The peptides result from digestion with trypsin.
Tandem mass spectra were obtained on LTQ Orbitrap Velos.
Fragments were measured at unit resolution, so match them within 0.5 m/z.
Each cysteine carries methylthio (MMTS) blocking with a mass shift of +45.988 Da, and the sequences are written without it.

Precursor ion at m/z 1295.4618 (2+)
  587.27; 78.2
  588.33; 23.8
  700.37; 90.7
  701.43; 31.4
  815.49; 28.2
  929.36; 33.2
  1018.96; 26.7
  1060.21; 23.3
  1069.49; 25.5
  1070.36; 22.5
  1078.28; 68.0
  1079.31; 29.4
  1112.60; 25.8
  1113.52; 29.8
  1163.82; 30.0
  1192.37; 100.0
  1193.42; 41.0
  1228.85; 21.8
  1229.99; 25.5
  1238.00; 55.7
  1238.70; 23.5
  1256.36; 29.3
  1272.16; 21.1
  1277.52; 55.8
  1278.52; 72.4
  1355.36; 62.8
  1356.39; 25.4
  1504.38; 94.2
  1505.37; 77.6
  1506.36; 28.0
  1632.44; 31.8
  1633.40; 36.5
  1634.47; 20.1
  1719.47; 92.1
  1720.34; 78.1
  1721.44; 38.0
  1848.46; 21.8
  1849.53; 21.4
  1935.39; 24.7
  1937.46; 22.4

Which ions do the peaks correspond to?
587.27  y5
700.37  y6
929.36  y8
1078.28  y9
1192.37  y10
1355.36  y11
1504.38  y12
1632.44  y13
1719.47  y14
1848.46  y15
1935.39  y16
1018.96  y17^2+
1069.49  y18^2+
1112.60  y19^2+
1238.00  y21^2+
1228.85  y21-H2O^2+
1060.21  y9-H2O or y18-H2O^2+
588.33  y5 isotope
701.43  y6 isotope
1079.31  y9 isotope
1193.42  y10 isotope
1356.39  y11 isotope
1505.37  y12 isotope
1720.34  y14 isotope
1849.53  y15 isotope

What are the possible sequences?
1) DCTSTTSESQCYNCNDIGHFAR	firm

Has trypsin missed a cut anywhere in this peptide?
There are none.

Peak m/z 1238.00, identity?
You are looking at y21^2+ at m/z 1238.00, which corresponds to the last 21 residues (CTSTTSESQCYNCNDIGHFAR), charge 2+.

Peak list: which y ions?
y5, y6, y8, y9, y10, y11, y12, y13, y14, y15, y16, y17, y18, y19 and y21.

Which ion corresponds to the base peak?
The signal at m/z 1192.37 is annotated y10: the last 10 residues (NCNDIGHFAR), charge 1+.